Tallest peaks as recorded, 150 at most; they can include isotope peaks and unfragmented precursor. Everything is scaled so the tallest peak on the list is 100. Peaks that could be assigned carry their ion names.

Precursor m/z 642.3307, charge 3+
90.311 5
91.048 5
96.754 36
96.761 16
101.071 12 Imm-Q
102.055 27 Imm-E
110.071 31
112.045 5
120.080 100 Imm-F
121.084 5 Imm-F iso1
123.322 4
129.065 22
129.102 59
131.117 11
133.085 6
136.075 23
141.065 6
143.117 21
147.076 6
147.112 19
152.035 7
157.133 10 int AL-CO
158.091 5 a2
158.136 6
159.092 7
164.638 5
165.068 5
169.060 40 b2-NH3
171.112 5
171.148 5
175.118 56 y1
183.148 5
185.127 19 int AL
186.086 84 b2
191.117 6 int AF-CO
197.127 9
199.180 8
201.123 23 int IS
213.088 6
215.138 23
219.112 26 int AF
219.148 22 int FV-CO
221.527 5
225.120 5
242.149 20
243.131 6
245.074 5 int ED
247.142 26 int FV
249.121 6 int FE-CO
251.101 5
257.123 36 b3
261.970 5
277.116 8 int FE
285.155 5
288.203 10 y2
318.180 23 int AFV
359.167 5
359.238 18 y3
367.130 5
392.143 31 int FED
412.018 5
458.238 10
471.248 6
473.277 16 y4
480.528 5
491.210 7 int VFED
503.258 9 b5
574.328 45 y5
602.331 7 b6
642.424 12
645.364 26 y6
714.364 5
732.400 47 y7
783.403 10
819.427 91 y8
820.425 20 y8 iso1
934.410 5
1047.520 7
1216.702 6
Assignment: GQAFVVFEDISSATNALR [very high, 99%]
PTMs: none
Explained intensity: 63%
Backbone bonds with an ion: 12 of 17
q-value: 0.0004
Precursor neutral mass: 1923.970 Da
Residues the ladder does not order: G1-Q2, F4-V5, F7-I10

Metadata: The sample was obtained from Trichoplax sp. H2. Experimental condition: material: whole animals. The peptides result from digestion with trypsin. Peptides were fragmented with HCD and the spectra were recorded on Q Exactive.